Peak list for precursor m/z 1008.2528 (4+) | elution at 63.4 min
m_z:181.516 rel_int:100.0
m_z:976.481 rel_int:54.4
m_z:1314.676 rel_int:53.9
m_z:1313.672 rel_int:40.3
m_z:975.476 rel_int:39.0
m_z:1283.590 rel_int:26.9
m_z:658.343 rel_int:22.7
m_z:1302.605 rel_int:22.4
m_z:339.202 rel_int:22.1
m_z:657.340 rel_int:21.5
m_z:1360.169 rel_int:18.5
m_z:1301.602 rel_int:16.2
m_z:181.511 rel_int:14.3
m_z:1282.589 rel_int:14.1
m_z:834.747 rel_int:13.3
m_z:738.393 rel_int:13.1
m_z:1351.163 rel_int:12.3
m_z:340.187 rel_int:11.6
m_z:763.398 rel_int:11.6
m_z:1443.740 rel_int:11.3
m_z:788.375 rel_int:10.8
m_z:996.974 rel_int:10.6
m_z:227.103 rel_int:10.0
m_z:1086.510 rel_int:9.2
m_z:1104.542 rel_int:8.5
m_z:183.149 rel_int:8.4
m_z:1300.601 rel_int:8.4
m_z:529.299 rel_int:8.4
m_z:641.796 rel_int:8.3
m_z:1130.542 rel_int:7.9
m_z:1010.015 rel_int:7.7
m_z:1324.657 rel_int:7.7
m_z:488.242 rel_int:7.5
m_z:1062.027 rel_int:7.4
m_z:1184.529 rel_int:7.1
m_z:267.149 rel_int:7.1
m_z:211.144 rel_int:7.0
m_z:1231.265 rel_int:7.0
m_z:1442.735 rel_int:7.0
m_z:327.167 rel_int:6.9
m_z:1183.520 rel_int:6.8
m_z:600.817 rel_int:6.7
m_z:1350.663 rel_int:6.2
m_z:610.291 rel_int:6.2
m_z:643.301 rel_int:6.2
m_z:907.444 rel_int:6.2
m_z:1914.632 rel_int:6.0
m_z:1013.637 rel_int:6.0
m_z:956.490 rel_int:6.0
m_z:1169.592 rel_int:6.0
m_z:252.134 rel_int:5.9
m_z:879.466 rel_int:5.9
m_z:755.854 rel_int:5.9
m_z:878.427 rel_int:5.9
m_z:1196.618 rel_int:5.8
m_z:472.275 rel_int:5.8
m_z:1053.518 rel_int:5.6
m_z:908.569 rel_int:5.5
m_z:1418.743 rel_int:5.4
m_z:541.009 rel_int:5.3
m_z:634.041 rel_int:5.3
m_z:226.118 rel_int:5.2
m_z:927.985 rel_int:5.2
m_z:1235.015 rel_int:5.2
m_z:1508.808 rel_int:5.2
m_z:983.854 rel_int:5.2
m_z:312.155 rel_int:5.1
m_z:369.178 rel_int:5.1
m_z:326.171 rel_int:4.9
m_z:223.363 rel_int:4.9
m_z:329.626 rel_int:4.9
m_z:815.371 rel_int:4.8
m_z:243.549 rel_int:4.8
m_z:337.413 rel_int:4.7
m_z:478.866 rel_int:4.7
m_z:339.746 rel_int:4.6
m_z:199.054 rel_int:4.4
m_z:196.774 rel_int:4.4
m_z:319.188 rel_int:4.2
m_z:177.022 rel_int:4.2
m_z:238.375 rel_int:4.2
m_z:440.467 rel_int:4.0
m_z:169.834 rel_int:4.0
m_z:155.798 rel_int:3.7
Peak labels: 472.275 = y4, 529.299 = y5 +G, 763.398 = y7 +FS, 878.427 = y8 +D, 975.476 = y9 +P, 488.242 = y9(2+), 1313.672 = y12 +PLQ, 657.340 = y12(2+), 1300.601 = b10, 1086.510 = y10-NH3, 1183.520 = b9-H2O, 1282.589 = b10-H2O, 641.796 = b10-H2O(2+), 1350.663 = b26-NH3(2+), 267.149 = a2, 226.118 = int. GPA, 312.155 = int. PDV, 326.171 = int. VPE, 327.167 = int. GPAT, 339.202 = int. PLQ, 340.187 = int. PEL, 369.178 = int. GPDV, 1184.529 = b9-H2O 13C, 1314.676 = y12 13C, 1351.163 = b26-NH3(2+) 13C
Top hit: FFDTNYHYLVPELGPDVLGPATAAGAPLQPDFSGPLDK [low, 60%]

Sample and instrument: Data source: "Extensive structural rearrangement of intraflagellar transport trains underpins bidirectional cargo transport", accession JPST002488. The biological material was derived from Chlamydomonas reinhardtii. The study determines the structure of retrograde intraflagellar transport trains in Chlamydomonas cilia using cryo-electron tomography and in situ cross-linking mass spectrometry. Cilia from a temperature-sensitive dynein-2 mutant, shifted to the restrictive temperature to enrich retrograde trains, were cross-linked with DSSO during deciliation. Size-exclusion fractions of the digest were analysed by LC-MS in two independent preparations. The sample: strain: CC-4422 (dhc1b-3, mt+); genotype: dhc1b-3 temperature-sensitive dynein-2 heavy chain mutant; material: cilia; treatment: 34 °C for 10 hours, in situ DSSO cross-linking; medium: Tris-acetate-phosphate (TAP); extract: DSSO cross-linked peptides, size exclusion chromatography fraction; fraction: SEC B2. Digestion of the proteins employed trypsin. Spectra from Orbitrap Eclipse.